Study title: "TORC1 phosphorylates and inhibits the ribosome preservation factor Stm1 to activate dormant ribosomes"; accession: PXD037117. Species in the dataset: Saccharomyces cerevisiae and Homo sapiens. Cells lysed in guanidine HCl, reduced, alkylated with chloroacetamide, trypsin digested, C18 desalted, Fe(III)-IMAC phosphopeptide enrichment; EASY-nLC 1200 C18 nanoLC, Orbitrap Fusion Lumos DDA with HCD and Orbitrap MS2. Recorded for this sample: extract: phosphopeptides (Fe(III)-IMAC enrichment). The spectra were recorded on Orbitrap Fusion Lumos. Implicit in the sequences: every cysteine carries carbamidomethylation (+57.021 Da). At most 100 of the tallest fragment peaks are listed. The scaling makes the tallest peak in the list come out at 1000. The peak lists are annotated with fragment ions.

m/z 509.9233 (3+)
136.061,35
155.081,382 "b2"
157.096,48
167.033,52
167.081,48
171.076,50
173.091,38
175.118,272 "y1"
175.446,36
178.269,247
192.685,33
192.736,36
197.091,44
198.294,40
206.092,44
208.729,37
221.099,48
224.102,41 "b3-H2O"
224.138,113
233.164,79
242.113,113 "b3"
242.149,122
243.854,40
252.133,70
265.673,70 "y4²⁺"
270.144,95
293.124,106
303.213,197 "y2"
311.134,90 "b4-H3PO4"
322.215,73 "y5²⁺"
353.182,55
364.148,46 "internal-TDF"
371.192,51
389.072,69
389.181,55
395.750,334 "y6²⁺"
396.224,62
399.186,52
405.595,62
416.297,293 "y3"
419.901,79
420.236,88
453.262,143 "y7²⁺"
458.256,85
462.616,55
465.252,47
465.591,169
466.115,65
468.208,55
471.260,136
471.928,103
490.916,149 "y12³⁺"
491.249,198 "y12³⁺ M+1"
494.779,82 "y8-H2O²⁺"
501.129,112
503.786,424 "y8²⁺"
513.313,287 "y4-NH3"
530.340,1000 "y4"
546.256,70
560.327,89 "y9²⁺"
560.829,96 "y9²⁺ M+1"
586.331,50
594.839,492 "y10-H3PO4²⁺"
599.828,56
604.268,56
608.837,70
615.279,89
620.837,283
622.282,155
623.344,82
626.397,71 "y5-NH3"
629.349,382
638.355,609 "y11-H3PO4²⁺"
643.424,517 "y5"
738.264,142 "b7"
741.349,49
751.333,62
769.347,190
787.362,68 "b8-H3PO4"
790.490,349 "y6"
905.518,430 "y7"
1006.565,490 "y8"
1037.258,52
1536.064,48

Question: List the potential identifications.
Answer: GPSS[+79.9663]ITDFLNLKR (prob. 95%)